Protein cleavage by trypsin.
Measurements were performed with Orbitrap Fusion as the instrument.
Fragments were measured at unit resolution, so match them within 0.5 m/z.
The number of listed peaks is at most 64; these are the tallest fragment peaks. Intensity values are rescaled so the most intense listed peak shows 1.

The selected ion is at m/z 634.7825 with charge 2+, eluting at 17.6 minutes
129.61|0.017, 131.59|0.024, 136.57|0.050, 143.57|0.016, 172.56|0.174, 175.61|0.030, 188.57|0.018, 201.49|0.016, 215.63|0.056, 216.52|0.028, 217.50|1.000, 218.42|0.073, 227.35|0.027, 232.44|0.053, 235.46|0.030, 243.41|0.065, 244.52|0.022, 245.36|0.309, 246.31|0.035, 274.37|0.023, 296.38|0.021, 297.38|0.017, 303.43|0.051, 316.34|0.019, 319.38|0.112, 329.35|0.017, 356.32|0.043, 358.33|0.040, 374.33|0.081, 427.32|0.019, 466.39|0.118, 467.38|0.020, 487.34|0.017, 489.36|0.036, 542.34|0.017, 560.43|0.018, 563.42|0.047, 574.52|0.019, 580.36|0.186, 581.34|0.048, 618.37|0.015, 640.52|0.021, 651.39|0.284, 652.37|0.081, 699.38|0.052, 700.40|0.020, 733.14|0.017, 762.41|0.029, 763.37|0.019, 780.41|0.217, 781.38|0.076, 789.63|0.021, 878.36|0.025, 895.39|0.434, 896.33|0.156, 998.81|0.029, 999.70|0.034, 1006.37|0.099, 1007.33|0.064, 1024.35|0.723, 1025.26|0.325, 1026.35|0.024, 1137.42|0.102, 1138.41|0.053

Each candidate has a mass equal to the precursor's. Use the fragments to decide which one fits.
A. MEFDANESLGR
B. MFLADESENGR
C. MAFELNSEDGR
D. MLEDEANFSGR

The peptide is MLEDEANFSGR (D). Matching b and y ions: 3 for A, 3 for B, 4 for C and 14 for D.

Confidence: 99%
Ion assignments: 217.50 is a2; 1024.35 is y9; 895.39 is y8; 1025.26 is y9 isotope; 245.36 is b2; 651.39 is y6; 780.41 is y7; 580.36 is y5; 896.33 is y8 isotope; 466.39 is y4; 319.38 is y3; 1137.42 is y10; 1006.37 is y9-H2O; 374.33 is b3; 652.37 is y6 isotope; 781.38 is y7 isotope; 1007.33 is y9-H2O isotope; 1138.41 is y10 isotope; 232.44 is y2; 581.34 is y5 isotope; 563.42 is y5-NH3; 356.32 is b3-H2O; 489.36 is b4; 762.41 is y7-H2O; 227.35 is b2-H2O; 878.36 is y8-NH3; 467.38 is y4 isotope; 618.37 is b5